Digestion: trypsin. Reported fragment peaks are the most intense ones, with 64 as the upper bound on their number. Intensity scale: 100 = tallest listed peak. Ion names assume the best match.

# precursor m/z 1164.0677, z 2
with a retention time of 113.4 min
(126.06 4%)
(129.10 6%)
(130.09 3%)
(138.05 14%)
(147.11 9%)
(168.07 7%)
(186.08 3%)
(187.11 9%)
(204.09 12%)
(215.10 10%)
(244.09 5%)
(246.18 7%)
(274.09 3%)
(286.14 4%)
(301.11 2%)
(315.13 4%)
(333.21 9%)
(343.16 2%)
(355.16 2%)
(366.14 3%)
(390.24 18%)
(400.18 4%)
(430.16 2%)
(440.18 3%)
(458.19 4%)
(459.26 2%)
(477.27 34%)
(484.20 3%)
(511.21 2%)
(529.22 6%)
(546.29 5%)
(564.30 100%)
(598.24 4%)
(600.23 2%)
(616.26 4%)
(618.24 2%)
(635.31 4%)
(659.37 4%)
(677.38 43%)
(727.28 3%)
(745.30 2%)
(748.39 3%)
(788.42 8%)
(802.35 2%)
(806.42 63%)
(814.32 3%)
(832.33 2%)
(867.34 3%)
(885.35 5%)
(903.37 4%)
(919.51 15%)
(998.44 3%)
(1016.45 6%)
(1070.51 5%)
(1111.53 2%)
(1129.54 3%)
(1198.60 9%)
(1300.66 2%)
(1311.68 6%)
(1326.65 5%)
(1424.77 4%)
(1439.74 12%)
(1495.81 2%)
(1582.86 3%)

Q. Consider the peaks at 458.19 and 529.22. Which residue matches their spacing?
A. Delta = 71.03; match: alanine (A) (residue mass 71.04).

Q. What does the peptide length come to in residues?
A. A total of 23 residues.

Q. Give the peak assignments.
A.
147.11 → y1+
246.18 → y2+
333.21 → y3+
390.24 → y4+
477.27 → y5+
564.30 → y6+
677.38 → y7+
806.42 → y8+
919.51 → y9+
1070.51 → y10+
1198.60 → y11+
1311.68 → y12+
1424.77 → y13+
1495.81 → y14+
215.10 → b2+
286.14 → b3+
343.16 → b4+
458.19 → b5+
529.22 → b6+
616.26 → b7+
745.30 → b8+
832.33 → b9+
903.37 → b10+
1016.45 → b11+
1129.54 → b12+
129.10 → y1-H2O+
130.09 → y1-NH3+
459.26 → y5-H2O+
546.29 → y6-H2O+
659.37 → y7-H2O+
788.42 → y8-H2O+
440.18 → b5-H2O+
511.21 → b6-H2O+
598.24 → b7-H2O+
727.28 → b8-H2O+
814.32 → b9-H2O+
885.35 → b10-H2O+
998.44 → b11-H2O+
1111.53 → b12-H2O+
187.11 → a2+
244.09 → internal AGD
315.13 → internal AGDA

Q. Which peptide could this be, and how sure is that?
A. DVAGDASESALLKC(+47.98)IELSSGSVK (85%)